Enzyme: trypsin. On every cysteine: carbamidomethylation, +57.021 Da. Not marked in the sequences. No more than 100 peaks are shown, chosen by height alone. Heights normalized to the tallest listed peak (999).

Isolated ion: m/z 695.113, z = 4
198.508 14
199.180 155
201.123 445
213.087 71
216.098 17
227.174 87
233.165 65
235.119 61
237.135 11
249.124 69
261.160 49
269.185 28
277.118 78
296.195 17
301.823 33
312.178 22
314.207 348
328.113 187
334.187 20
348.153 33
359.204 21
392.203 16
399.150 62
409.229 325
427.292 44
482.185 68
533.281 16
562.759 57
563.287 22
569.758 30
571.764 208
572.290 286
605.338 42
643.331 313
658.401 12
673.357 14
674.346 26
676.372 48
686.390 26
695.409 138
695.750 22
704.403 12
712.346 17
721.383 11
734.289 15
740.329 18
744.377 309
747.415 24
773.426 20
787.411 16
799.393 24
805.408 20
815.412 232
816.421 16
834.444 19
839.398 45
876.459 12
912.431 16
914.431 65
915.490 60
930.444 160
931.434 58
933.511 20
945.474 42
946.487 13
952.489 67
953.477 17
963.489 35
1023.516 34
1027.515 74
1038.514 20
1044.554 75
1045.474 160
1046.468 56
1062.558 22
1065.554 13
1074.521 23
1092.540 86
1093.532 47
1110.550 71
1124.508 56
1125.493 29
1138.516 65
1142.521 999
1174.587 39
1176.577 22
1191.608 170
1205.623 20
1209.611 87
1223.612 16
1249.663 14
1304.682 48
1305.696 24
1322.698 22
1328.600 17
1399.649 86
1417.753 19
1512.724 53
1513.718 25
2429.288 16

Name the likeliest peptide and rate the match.
SILLFEAASPHVIASVPDDATAYPHR 99%

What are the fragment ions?
y2 312.178 | y3 409.229 | y4 572.290 | y5 643.331 | y6 744.377 | y7 815.412 | y8 930.444 | y9 1045.474 | y10 1142.521 | y10^2+ 571.764 | y12 1328.600 | y13 1399.649 | y14 1512.724 | y25^4+ 673.357 | b2 201.123 | b3 314.207 | b4 427.292 | y3-NH3 392.203 | y8-H2O 912.431 | y10-H2O 1124.508 | y10-NH3 1125.493 | y10-H2O^2+ 562.759 | y23-H2O^2+ 1223.612 | b3-H2O 296.195 | b18-H2O^2+ 915.490 | int IL-CO 199.180 | int PD 213.087 | int IL 227.174 | int LF-CO 233.165 | int PH 235.119 | int HV 237.135 | int FE-CO 249.124 | int LF 261.160 | int FE 277.118 | int PDD 328.113 | int PHV 334.187 | int FEA 348.153 | int PDDA 399.150 | int PHVIAS 605.338 | y7 iso1 816.421 | y14 iso1 1513.718